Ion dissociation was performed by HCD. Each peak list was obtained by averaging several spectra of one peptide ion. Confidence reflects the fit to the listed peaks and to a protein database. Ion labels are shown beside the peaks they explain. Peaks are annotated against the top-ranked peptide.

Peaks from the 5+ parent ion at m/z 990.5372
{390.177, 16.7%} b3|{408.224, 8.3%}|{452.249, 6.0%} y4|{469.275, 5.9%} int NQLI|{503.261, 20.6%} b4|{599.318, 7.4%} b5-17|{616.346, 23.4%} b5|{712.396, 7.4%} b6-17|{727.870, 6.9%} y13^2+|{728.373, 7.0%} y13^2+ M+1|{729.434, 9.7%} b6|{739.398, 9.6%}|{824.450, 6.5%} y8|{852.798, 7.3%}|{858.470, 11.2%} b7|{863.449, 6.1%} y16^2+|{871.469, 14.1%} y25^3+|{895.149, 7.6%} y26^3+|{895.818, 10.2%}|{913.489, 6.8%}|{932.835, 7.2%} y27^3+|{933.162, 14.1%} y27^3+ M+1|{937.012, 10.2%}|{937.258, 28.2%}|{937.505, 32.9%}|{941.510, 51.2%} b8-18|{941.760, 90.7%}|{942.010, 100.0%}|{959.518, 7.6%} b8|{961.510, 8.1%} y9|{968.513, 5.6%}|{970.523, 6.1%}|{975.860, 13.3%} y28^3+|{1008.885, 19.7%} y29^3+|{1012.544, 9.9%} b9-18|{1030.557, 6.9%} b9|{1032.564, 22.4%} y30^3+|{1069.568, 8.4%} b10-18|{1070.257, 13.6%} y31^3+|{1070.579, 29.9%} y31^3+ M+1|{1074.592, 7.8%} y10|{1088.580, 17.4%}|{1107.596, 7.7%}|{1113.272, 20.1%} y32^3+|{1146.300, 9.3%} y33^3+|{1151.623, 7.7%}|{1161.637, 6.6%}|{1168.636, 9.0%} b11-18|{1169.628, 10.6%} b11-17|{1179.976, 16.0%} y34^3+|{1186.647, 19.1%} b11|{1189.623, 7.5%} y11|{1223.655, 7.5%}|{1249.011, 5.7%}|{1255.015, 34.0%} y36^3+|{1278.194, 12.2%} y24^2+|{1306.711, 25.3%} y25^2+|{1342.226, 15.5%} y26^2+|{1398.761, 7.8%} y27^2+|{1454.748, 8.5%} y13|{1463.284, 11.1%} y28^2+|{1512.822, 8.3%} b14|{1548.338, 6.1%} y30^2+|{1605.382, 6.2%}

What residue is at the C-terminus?
Lysine, symbol K.

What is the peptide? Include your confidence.
1. FNQLILETAGVPQTVELAVEIAGPHAQLALVGTLHQDLHLTSATFGK [0.99]

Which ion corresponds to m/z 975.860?
The m/z 975.860 peak is y28^3+, meaning the last 28 residues (EIAGPHAQLALVGTLHQDLHLTSATFGK), charge 3+.

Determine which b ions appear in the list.
b3, b4, b5, b6, b7, b8, b9, b11 and b14.

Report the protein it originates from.
Galactitol 1-phosphate 5-dehydrogenase (gatD, P0A9S3), residues 229 to 275.